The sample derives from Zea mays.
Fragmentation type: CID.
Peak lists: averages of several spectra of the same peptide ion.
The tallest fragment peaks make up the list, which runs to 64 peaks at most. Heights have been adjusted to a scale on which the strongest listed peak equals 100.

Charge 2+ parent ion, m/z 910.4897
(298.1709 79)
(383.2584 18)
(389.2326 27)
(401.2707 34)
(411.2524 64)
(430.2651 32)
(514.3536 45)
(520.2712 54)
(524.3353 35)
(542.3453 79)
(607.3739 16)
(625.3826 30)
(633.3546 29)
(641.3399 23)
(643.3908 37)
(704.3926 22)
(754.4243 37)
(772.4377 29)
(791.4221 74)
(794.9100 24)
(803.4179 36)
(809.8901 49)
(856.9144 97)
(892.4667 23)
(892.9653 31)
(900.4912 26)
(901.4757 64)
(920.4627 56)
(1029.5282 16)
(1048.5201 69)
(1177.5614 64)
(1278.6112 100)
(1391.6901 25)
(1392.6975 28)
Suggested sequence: LTTLLTEQESALMELK
Probability: 99%
Lower-ranked matches: none
Modified residues: none; Molecular formula: C79H138N18O28S; Intensity explained: 78%; Cleavages seen: 11 of 15; Order not shown by the fragments: L1-T2, T3-L4, E14-K16
Interpreted peaks: [(298.1709, "b3-H2O"), (389.2326, "y3"), (411.2524, "b4-H2O"), (514.3536, "a5"), (520.2712, "y4"), (524.3353, "b5-H2O"), (542.3453, "b5"), (625.3826, "b6-H2O"), (633.3546, "y5"), (643.3908, "b6"), (704.3926, "y6"), (754.4243, "b7-H2O"), (772.4377, "b7"), (791.4221, "y7"), (794.9100, "y14-NH3++"), (803.4179, "y14++"), (900.4912, "b8"), (901.4757, "precursor-H2O++"), (920.4627, "y8"), (1029.5282, "b9"), (1048.5201, "y9"), (1177.5614, "y10"), (1278.6112, "y11"), (1391.6901, "y12"), (1392.6975, "y12 iso1")]